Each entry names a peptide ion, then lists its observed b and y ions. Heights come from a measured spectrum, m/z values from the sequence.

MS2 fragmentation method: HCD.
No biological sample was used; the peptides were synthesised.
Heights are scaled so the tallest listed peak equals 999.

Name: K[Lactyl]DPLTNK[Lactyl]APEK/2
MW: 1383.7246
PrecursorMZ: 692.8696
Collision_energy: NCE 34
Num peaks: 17
147.113 387 y1
276.155 283 y2
316.150 514 b2
371.193 23 b6²⁺
373.208 567 y3
413.203 106 b3
444.245 234 y4
526.287 209 b4
535.298 493 y9²⁺
644.361 107 y5
741.378 51 b6
758.404 199 y6
859.452 698 y7
941.494 40 b7
972.536 225 y8
1069.589 999 y9
1184.616 93 y10

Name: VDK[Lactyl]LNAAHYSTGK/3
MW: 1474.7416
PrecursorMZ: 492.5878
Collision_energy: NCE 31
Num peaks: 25
147.113 999 y1
204.134 73 y2
215.103 204 b2
305.182 28 y3
346.672 78 y6²⁺
392.214 88 y4
415.219 145 b3
417.709 35 y8²⁺
461.243 20 b8²⁺
474.730 76 y9²⁺
528.303 10 b4
531.272 222 y10²⁺
555.277 111 y5
586.291 6 b10²⁺
631.330 199 y11²⁺
636.815 34 b11²⁺
642.346 14 b5
665.325 33 b12²⁺
688.844 264 y12²⁺
692.336 209 y6
763.373 99 y7
784.420 45 b7
834.410 104 y8
948.453 198 y9
1061.537 104 y10

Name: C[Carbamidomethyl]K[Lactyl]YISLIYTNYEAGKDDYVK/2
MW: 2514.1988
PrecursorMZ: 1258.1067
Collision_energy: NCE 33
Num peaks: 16
147.113 232 y1
409.245 346 y3
524.271 211 y4
639.298 173 y5
767.393 354 y6
824.415 547 y7
895.452 787 y8
896.444 204 y15²⁺
1024.495 462 y9
1187.558 330 y10
1301.601 312 y11
1402.649 686 y12
1565.712 999 y13
1678.796 662 y14
1791.880 256 y15
1878.912 488 y16

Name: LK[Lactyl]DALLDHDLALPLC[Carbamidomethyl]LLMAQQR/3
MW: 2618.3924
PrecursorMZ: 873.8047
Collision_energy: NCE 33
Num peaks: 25
175.119 232 y1
303.178 112 y2
314.207 245 b2
429.234 120 b3
430.245 22 y7²⁺
431.236 247 y3
500.271 61 b4
502.273 554 y4
547.280 620 b9²⁺
603.822 236 b10²⁺
613.356 68 b5
633.314 977 y5
639.340 174 b11²⁺
695.882 44 b12²⁺
726.440 38 b6
744.409 48 b13²⁺
746.398 939 y6
841.467 48 b7
859.482 597 y7
978.525 74 b8
1093.552 343 b9
1206.636 305 b10
1277.674 999 b11
1390.758 979 b12
1600.895 69 b14

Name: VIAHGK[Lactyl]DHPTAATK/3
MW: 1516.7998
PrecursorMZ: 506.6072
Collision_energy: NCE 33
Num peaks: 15
147.113 332 y1
213.160 431 b2
248.160 238 y2
294.671 245 y6²⁺
319.198 148 y3
390.235 134 y4
491.282 221 y5
549.283 441 y10²⁺
588.335 628 y6
617.812 686 y11²⁺
635.831 270 b12²⁺
653.331 999 y12²⁺
725.394 190 y7
793.420 130 b7
1097.559 385 y10

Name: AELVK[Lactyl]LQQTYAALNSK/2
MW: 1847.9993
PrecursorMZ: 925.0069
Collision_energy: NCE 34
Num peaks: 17
147.113 201 y1
201.087 845 b2
234.145 206 y2
314.171 999 b3
348.188 449 y3
413.239 279 b4
461.272 356 y4
532.309 405 y5
603.346 312 y6
613.356 190 b5
766.409 260 y7
867.457 345 y8
995.516 318 y9
1123.574 491 y10
1236.658 633 y11
1436.774 429 y12
1535.843 61 y13

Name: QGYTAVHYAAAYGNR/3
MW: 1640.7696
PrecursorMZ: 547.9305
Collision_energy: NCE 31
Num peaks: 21
175.119 999 y1
186.087 182 b2
255.127 184 y4²⁺
289.162 110 y2
346.183 225 y3
379.185 112 b7²⁺
496.235 240 b9²⁺
509.247 345 y4
511.744 716 y9²⁺
580.284 597 y5
596.797 138 y11²⁺
647.320 258 y12²⁺
648.804 15 b12²⁺
651.321 629 y6
722.358 618 y7
728.852 86 y13²⁺
757.363 90 b7
885.421 409 y8
920.426 17 b8
991.463 7 b9
1022.480 104 y9

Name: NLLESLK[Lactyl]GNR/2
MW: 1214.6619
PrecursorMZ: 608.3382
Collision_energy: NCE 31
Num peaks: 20
175.119 148 y1
228.134 780 b2
289.162 40 y2
341.218 449 b3
346.183 286 y3
373.711 11 y6²⁺
438.233 15 y7²⁺
470.261 38 b4
494.775 2 y8²⁺
521.282 4 b9²⁺
546.299 261 y4
557.293 36 b5
659.383 139 y5
670.377 5 b6
746.416 648 y6
870.493 24 b7
875.458 999 y7
927.515 8 b8
988.542 864 y8
1101.626 7 y9

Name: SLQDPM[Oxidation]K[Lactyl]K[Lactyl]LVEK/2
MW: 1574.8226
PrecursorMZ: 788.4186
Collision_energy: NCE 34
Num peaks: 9
147.113 302 y1
201.123 999 b2
276.155 310 y2
329.182 284 b3
375.224 96 y3
444.209 46 b4
488.308 355 y4
688.424 101 y5
888.540 134 y6

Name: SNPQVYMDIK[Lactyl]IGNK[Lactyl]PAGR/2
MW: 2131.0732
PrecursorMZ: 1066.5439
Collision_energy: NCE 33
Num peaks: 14
175.119 671 y1
202.082 214 b2
232.140 138 y2
400.230 999 y4
427.194 290 b4
526.262 263 b5
600.346 145 y5
771.411 788 y7
884.495 494 y8
1084.611 477 y9
1197.695 354 y10
1312.722 368 y11
1443.762 215 y12
1606.826 172 y13

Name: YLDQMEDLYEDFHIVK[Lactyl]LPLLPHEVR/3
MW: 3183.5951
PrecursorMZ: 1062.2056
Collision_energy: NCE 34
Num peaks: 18
175.119 360 y1
274.187 354 y2
277.155 211 b2
392.182 122 b3
520.240 44 b4
540.289 46 y4
637.342 420 y5
651.281 63 b5
750.426 106 y6
811.991 58 y13²⁺
863.510 49 y7
960.562 999 y8
1073.647 256 y9
1145.633 49 y18²⁺
1273.763 302 y10
1372.831 440 y11
1485.915 233 y12
1622.974 118 y13

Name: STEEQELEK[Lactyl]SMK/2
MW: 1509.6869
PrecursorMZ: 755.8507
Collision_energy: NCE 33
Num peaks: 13
147.113 524 y1
189.087 398 b2
278.153 292 y2
318.130 232 b3
365.185 668 y3
447.172 195 b4
565.301 824 y4
694.344 946 y5
807.428 942 y6
936.471 999 y7
1064.529 742 y8
1193.572 696 y9
1322.614 255 y10

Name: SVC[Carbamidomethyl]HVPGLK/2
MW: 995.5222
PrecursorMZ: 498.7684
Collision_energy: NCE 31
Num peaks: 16
147.113 736 y1
187.108 216 b2
260.197 210 y2
317.218 100 y3
325.703 69 y6²⁺
347.138 46 b3
405.718 451 y7²⁺
414.271 999 y4
484.197 174 b4
513.340 263 y5
583.266 302 b5
650.398 254 y6
680.318 65 b6
737.340 359 b7
810.429 307 y7
850.424 43 b8